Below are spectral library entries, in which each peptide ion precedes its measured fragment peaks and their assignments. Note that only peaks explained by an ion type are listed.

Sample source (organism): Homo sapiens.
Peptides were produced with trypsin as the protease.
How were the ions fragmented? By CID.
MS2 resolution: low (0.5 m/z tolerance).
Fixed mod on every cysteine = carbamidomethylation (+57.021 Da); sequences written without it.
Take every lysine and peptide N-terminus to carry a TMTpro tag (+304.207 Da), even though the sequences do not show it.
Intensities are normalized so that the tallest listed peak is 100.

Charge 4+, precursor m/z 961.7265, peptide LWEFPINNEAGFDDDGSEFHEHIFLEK
451.5=46 = y1
580.5=15 = y2
679.2=11 = y8^2
733.6=27 = b3
734.6=10 = b3 isotope
800.2=14 = y18^3
817.2=12 = y10^2
840.7=20 = y4
880.7=100 = b4
881.7=42 = b4 isotope
889.4=34 = y12^2
1002.5=22 = b23^3
1004.0=12 = y14^2
1038.3=13 = y24^3
1090.6=65 = y6 or b6
1135.5=28 = y16^2
1204.9=12 = b7
Conf.: confident, 99%

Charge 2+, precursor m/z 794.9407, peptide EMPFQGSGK
406.4=5 = a1
434.4=53 = b1
451.4=18 = y1
508.5=16 = y2
537.3=10 = a2
565.4=63 = b2
566.3=12 = b2 isotope
595.5=8 = y3
652.5=34 = y4
653.4=7 = y4 isotope
780.5=11 = y5
786.2=25 = precursor-H2O^2
809.6=10 = b4
937.6=20 = b5
938.6=12 = b5 isotope
994.7=6 = b6
1024.7=100 = y7
1025.7=17 = y7 isotope
1081.7=7 = b7
1138.7=9 = b8 or y8-NH3
1155.8=39 = y8
1156.8=7 = y8 isotope
Conf.: confident, 99%